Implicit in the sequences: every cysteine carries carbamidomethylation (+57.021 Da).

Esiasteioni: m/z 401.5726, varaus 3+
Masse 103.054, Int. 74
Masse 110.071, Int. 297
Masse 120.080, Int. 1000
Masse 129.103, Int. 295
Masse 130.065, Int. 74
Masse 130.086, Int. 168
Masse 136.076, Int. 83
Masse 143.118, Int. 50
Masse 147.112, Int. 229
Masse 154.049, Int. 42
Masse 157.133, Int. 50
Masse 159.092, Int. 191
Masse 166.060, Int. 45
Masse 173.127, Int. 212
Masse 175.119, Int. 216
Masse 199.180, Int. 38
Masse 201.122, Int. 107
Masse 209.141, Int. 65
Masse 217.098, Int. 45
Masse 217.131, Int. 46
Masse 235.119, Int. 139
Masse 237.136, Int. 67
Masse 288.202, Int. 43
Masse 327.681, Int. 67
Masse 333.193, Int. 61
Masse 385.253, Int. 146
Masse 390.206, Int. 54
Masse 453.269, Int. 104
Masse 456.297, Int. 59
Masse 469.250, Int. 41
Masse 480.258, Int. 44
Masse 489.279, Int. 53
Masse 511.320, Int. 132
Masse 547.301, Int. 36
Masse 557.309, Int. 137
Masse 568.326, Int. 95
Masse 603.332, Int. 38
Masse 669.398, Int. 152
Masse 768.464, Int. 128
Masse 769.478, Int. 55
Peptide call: ISPHVNVAPLR
Conf.: confident
Elemental formula: C54H91N17O14 | Precursor error: +2.3 ppm | Matched intensity: 29% | Backbone bonds with an ion: 8 of 10 | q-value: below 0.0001 | Precursor neutral mass: 1201.696 Da | Residues the ladder does not order: I1-S2, N6-V7
Peak annotations: 110.071 is H immonium | 173.127 is a2 | 175.119 is y1 | 201.122 is b2 | 288.202 is y2 | 385.253 is y3 | 453.269 is y8^2 | 456.297 is y4 | 669.398 is y6 | 768.464 is y7

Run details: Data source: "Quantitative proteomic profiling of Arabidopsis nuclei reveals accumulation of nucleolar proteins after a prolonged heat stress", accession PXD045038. Origin (species): Arabidopsis thaliana. The study asks how heat stress changes the nuclear proteome of Arabidopsis seedlings. Nuclei were isolated from 15-day-old Col-0 seedlings at 22 °C, after 37 °C for 4 h or 24 h, and after 24 h recovery at 22 °C, with three biological replicates each, and analysed by label-free quantification. Conditions of this sample: strain: Col-0; material: seedling nuclei; time: 15-day-old seedlings; medium: MS medium with 1% sucrose; extract: nuclear protein extract. The proteins were cleaved with trypsin. What were the spectra measured on? Q Exactive Plus.